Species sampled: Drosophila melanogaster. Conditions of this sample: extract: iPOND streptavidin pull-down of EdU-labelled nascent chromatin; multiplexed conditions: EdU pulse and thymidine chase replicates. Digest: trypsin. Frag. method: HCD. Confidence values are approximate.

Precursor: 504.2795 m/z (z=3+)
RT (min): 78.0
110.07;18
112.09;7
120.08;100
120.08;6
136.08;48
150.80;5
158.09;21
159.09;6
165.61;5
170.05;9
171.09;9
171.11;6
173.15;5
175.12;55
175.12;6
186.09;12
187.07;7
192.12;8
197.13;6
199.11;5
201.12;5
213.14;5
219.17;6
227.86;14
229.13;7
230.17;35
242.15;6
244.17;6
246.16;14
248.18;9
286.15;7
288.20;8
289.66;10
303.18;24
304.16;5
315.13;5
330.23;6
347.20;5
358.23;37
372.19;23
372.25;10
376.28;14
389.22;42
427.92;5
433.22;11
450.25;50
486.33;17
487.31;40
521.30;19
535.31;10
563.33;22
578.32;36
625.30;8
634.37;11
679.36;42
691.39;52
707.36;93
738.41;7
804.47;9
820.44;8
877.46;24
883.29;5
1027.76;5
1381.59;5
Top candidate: (+229.16)-QYGEIGALFGAR
Confidence: 99%
PTMs: a TMT 6/10/11-plex tag on the N-terminus
Molecular formula: C66[13C]4H108N17[15N]O19
Intensity explained: 71%
Backbone bonds with an ion: 11 of 11
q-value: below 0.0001
Taxon: Drosophila melanogaster
Residues whose order the peaks leave open: none
Fragment ions: 175.12 y1 +R, 246.16 y2 +A, 303.18 y3 +G, 450.25 y4 +F, 563.33 y5 +L, 634.37 y6 +A, 691.39 y7 +G, 804.47 y8 +I, 358.23 b1 +(+229.16)-Q, 521.30 b2 +Y, 578.32 b3 +G, 707.36 b4 +E, 820.44 b5 +I, 877.46 b6 +G, 158.09 y1-NH3, 229.13 y2-NH3, 286.15 y3-NH3, 433.22 y4-NH3, 330.23 a1, 679.36 a4, 171.11 int. IG, 187.07 int. GE, 242.15 int. IGA, 389.22 int. GALF, 112.09 imm(R-NH3), 120.08 imm(F), 136.08 imm(Y), 230.17 intact tag